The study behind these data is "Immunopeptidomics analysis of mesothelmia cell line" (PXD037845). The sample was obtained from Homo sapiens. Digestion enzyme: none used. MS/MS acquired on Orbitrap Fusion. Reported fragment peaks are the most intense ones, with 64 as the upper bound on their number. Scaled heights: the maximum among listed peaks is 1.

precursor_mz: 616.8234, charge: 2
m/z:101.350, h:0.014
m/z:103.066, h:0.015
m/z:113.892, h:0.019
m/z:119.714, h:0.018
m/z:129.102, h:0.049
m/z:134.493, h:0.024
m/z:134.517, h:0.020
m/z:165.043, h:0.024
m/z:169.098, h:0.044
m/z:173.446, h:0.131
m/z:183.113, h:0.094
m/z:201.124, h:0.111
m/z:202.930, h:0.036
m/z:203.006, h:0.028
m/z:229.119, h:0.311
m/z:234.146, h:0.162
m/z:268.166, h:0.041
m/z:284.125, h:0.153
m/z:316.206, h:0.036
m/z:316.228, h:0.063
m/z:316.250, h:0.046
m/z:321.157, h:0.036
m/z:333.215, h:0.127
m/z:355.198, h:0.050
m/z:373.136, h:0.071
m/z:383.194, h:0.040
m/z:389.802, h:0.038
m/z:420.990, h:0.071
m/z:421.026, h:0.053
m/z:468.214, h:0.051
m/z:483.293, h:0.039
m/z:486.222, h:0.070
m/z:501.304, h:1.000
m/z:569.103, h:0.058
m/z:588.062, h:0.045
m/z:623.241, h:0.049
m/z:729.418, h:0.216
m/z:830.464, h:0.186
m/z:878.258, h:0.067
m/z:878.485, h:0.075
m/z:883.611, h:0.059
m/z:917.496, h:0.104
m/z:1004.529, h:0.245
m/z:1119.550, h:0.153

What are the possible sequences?
1) IDSSTIDPAVSK: 0.99

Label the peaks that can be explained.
{"y5+": 501.304, "b2+": 229.119, "y10+": 1004.529, "y7+": 729.418, "y8+": 830.464, "y2+": 234.146, "y11+": 1119.550, "int(DPA)": 284.125, "y3+": 333.215, "a2+": 201.124, "y9+": 917.496, "b5-H2O+": 486.222, "int(PAVS)": 355.198, "y1-H2O+": 129.102, "int(PA)": 169.098, "int(PAV)": 268.166, "int(DPAV)": 383.194, "y5-H2O+": 483.293}

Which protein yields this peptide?
3-hydroxyisobutyrate dehydrogenase, mitochondrial (HIBADH, P31937), residues 130 to 141.

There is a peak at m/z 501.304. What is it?
The signal at m/z 501.304 corresponds to y5+, namely the last 5 residues (PAVSK), charge 1+.